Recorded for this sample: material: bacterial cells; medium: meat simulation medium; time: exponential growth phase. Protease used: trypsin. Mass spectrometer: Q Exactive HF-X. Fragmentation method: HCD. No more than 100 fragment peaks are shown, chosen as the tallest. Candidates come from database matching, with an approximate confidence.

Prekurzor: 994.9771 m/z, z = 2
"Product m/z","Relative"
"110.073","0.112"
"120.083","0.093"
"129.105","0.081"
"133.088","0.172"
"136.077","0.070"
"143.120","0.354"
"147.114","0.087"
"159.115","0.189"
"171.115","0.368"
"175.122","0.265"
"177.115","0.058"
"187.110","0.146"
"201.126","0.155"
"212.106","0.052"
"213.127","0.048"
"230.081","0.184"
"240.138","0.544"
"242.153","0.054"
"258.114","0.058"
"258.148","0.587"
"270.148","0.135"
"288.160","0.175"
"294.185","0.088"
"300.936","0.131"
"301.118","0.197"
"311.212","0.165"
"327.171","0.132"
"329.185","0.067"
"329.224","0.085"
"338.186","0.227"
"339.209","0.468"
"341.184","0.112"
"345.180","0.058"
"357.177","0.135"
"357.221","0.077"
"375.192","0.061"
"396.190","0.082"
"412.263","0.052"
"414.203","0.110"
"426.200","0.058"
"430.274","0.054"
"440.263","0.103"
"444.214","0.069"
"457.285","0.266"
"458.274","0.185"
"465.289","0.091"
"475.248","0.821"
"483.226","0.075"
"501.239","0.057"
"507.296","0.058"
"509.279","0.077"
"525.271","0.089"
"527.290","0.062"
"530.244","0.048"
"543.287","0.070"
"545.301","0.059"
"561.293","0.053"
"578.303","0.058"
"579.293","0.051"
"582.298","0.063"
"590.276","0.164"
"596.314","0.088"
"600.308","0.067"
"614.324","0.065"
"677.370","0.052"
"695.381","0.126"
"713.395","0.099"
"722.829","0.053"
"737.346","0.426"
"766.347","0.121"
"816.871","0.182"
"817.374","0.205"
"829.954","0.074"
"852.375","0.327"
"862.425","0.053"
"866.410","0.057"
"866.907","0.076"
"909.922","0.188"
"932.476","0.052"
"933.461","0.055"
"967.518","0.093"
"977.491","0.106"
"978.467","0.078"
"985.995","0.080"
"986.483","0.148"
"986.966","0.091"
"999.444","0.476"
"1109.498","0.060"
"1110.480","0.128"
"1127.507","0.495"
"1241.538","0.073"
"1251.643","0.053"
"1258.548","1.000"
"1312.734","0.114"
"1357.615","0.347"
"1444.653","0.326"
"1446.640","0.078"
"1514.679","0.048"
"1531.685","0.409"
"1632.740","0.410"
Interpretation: GISVTSSVMQFDFDHYR
Est. probability: 99%
Next best: none
Modified residues: none
Chemical formula: C88H129N23O28S
Mass error: +15.0 ppm
Share of listed intensity explained: 67%
Backbone bonds with an ion: 15 of 16
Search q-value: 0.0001
Observed mass: 1987.940 Da
Order taken from the database: G1-I2
Assigned peaks: y9 (1258.548), y3 (475.248), b3 (258.148), b3-H2O (240.138), y8 (1127.507), y7 (999.444), b4-H2O (339.209), y5 (737.346), y13 (1632.740), y12 (1531.685), b2 (171.115), a2 (143.120), y10 (1357.615), y6 (852.375), y11 (1444.653), y1 (175.122), y2 (338.186), b15-H2O(2+) (817.374), int(SV-CO) (159.115), y15(2+) (909.922), y13(2+) (816.871), int(SVT) (288.160), y4 (590.276), int(IS) (201.126), int(SV) (187.110), int(SVT-H2O) (270.148), y8-NH3 (1110.480), y12(2+) (766.347), H immonium (110.073), b8-H2O (713.395), F immonium (120.083), a4 (329.224), b4 (357.221), y14(2+) iso1 (866.907), Y immonium (136.077), b7-H2O (614.324), b6-H2O (527.290), int(SVTS) (375.192), y8-H2O (1109.498), b6 (545.301), y14(2+) (866.410), y11(2+) (722.829)